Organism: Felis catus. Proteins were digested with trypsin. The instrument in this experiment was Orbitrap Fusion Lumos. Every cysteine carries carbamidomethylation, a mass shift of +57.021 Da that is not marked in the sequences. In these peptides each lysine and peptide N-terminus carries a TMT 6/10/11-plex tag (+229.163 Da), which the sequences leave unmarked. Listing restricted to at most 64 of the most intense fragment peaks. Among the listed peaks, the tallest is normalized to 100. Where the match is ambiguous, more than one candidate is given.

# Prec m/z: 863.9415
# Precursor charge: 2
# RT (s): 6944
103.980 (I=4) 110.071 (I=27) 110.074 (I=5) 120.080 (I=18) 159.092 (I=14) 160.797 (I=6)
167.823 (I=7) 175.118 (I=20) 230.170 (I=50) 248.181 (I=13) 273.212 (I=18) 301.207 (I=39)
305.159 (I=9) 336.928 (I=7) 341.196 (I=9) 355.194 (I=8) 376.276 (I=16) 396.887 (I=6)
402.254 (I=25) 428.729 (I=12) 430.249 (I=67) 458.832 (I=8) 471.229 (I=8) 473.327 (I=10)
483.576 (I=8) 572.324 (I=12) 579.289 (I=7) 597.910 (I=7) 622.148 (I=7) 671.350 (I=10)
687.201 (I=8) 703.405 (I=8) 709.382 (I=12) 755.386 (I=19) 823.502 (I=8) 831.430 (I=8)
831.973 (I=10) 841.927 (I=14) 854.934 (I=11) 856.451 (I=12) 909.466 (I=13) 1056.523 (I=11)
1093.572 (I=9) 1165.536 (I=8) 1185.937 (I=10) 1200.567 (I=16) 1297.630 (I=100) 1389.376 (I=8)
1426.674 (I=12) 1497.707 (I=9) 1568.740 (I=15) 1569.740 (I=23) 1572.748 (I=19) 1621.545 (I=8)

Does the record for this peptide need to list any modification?
No, none.

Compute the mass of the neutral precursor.
First m/z − 1.00728, then × 2: 1725.868 Da.

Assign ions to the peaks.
{"immonium F": 120.08, "y1": 175.12, "cleaved tag": 230.17, "a1": 273.21, "b1": 301.21, "y2-NH3": 305.16, "a2": 402.25, "b2": 430.25, "y5": 671.35, "b7": 755.39, "p-H2O++": 854.93, "b9": 909.47, "b10": 1056.52, "y12": 1200.57, "y13": 1297.63, "y14": 1426.67}

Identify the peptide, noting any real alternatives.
{"AEPGGGGPGFTFTFR": 0.99}

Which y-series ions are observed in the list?
y1, y5, y12, y13 and y14.

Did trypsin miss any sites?
Zero missed sites.

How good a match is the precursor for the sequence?
A theoretical m/z of 863.9412 puts the error at +0.4 ppm.

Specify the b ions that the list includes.
b1, b2, b7, b9 and b10.